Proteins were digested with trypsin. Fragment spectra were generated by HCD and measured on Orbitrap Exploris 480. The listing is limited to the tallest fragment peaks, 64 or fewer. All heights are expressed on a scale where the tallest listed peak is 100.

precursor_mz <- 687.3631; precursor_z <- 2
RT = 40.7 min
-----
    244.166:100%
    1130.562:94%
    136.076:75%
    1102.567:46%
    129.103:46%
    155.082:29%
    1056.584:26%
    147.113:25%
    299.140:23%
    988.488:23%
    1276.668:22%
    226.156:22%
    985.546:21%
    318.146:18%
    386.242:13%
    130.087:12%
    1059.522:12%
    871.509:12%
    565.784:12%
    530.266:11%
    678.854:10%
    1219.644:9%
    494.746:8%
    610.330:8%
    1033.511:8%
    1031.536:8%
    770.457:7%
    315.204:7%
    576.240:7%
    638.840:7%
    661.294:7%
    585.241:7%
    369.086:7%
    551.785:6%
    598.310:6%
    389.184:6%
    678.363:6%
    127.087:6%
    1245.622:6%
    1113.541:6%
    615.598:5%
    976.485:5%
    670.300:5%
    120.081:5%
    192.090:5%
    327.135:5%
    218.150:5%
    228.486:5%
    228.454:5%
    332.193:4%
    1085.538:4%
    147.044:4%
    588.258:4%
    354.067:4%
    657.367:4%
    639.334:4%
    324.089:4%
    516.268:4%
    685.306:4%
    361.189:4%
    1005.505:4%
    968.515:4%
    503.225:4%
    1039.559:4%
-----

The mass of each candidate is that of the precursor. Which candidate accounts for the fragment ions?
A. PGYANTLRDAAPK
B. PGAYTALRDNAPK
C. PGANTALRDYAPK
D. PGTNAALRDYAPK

Chosen: A (PGYANTLRDAAPK). Ion matches (b and y): 23 for A, 14 for B, 12 for C and 12 for D.

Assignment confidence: high
Fragment assignments: 147.11 (y_1), 244.17 (y_2), 315.20 (y_3), 386.24 (y_4), 657.37 (y_6), 770.46 (y_7), 871.51 (y_8), 985.55 (y_9), 1056.58 (y_10), 1219.64 (y_11), 610.33 (y_11++), 1276.67 (y_12), 638.84 (y_12++), 155.08 (b_2), 318.15 (b_3), 389.18 (b_4), 503.23 (b_5), 988.49 (b_9), 494.75 (b_9++), 1059.52 (b_10), 530.27 (b_10++), 1130.56 (b_11), 565.78 (b_11++), 129.10 (y_1-H2O), 130.09 (y_1-NH3), 226.16 (y_2-H2O), 968.52 (y_9-NH3), 1039.56 (y_10-NH3), 1113.54 (b_11-NH3), 127.09 (a_2), 361.19 (a_4), 1031.54 (a_10), 1102.57 (a_11), 678.36 (precursor-H2O++), 678.85 (precursor-NH3++), 136.08 (imm(Y))